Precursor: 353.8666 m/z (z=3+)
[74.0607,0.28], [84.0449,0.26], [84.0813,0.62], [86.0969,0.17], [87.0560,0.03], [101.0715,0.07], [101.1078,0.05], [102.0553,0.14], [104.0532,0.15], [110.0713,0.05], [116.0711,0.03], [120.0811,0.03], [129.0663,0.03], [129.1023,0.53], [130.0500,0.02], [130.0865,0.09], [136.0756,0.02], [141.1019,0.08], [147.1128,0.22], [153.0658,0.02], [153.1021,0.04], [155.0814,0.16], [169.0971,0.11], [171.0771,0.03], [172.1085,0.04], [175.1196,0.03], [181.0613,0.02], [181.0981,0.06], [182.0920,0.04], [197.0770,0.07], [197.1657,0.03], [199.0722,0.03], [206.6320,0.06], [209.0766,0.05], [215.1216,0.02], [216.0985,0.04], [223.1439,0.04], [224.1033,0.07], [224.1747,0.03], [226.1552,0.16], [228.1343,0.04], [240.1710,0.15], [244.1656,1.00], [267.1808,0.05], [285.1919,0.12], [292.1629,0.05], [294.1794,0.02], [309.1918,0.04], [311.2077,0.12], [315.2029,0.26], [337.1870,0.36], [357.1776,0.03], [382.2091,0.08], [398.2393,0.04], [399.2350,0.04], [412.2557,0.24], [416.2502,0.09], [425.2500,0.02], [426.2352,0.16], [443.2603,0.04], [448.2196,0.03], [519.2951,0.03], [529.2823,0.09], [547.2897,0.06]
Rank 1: KVTSMTPAPK, probability 99%
Modified residues: none | Precursor mass error: -1.4 ppm | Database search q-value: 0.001 | Protein match: Large ribosomal subunit protein eL36A (RPL36A, P05745) | Protein positions: 16-25 | Residues whose order the peaks leave open: K1-S4
Ion assignments:
y2: 244.1656
immonium K-17: 84.0813
y1-18: 129.1023
y1(2+): 74.0607
y3: 315.2029
y4: 412.2557
y1: 147.1128
y2-18: 226.1552
immonium M: 104.0532
b3-18: 311.2077
y1-17: 130.0865
b4: 416.2502
b5-18: 529.2823
y4(2+): 206.6320
b5: 547.2897
a1: 101.1078
b4-18: 398.2393
a5: 519.2951

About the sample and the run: The origin of the sample is Saccharomyces cerevisiae. Sample conditions: material: cell lysate; extract: GFP-Trap immunoprecipitate. The digesting enzyme was trypsin. The spectra were recorded on Q Exactive HF. Peaks come from MaxQuant's processed lists, in which most multiply charged fragments are given as 1+.